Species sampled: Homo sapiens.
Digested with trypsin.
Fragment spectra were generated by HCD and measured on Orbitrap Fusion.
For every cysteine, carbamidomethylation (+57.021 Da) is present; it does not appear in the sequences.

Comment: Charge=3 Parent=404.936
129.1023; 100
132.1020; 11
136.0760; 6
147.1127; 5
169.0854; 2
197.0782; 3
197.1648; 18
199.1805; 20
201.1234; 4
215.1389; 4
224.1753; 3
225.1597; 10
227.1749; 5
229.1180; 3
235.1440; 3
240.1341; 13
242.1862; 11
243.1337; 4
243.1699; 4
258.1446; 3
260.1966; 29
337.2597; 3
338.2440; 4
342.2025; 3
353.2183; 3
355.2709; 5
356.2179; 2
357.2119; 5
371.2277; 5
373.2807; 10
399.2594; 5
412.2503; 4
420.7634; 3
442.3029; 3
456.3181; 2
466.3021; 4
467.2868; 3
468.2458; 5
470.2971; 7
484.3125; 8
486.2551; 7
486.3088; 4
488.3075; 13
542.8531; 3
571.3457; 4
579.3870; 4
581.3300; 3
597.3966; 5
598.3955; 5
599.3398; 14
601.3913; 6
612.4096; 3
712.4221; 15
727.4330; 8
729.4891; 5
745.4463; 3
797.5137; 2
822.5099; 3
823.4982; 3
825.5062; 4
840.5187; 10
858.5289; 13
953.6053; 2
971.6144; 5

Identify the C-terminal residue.
Lysine, K.

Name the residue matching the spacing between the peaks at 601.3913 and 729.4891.
The gap comes to 128.0978. The residue that fits is lysine (K), residue mass 128.0950.

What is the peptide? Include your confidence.
LLKEKDLLIK
Estimated probability: 99%

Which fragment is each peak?
  147.1127 y1
  260.1966 y2
  373.2807 y3
  601.3913 y5
  729.4891 y6
  858.5289 y7
  227.1749 b2
  355.2709 b3
  484.3125 b4
  612.4096 b5
  727.4330 b6
  840.5187 b7
  420.7634 b7 2+
  953.6053 b8
  129.1023 y1-H2O
  242.1862 y2-H2O
  243.1699 y2-NH3
  337.2597 b3-H2O
  338.2440 b3-NH3
  466.3021 b4-H2O
  467.2868 b4-NH3
  822.5099 b7-H2O
  823.4982 b7-NH3
  412.2503 b7-NH3 2+
  199.1805 a2
  456.3181 a4
  399.2594 parent-NH3 3+
  342.2025 internal-DLL
  353.2183 internal-LKE-H2O
  357.2119 internal-KDL
  371.2277 internal-LKE
  470.2971 internal-KDLL
  486.2551 internal-EKDL

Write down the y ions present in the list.
y1, y2, y3, y5, y6 and y7.

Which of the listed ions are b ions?
b2, b3, b4, b5, b6, b7 and b8.

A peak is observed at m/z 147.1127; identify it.
m/z 147.1127 is y1: the last residue (K), charge 1+.